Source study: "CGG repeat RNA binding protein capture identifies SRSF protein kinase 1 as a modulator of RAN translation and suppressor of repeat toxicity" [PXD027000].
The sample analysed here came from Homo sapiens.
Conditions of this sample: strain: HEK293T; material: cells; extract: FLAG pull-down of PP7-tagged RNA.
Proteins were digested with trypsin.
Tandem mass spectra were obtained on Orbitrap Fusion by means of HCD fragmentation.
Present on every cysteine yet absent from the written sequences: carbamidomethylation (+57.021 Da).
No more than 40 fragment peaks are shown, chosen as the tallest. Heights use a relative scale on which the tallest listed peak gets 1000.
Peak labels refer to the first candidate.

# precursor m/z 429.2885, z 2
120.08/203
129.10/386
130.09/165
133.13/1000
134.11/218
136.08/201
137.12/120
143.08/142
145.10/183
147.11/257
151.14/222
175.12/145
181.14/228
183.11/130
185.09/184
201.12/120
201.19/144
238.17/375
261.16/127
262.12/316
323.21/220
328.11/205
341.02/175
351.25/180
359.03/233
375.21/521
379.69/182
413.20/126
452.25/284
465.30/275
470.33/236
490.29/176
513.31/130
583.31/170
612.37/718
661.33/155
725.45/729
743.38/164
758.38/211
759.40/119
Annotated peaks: 151.14 is y1 +K[Label:2H(4)] | 238.17 is y2 +S | 351.25 is y3 +L | 465.30 is y4 +N | 612.37 is y5 +F | 725.45 is y6 +L | 133.13 is y1-H2O | 134.11 is y1-NH3 | 490.29 is b4-NH3 | 375.21 is int(LFN) | 120.08 is immonium F
Leading candidate: K[Label:2H(4)]LFNLSK[Label:2H(4)]
ID confidence: 99%
Modifications: a SILAC label on K1 and a SILAC label on K7; Molecular formula: C40H60[2H]8N10O10; Theoretical neutral mass: 856.5622 Da; Mass error: +0.3 ppm; Matched intensity: 46%; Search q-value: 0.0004; Protein match: Small ribosomal subunit protein eS6 (RPS6, P62753); Position in protein: 143-149; Precursor neutral mass: 856.562 Da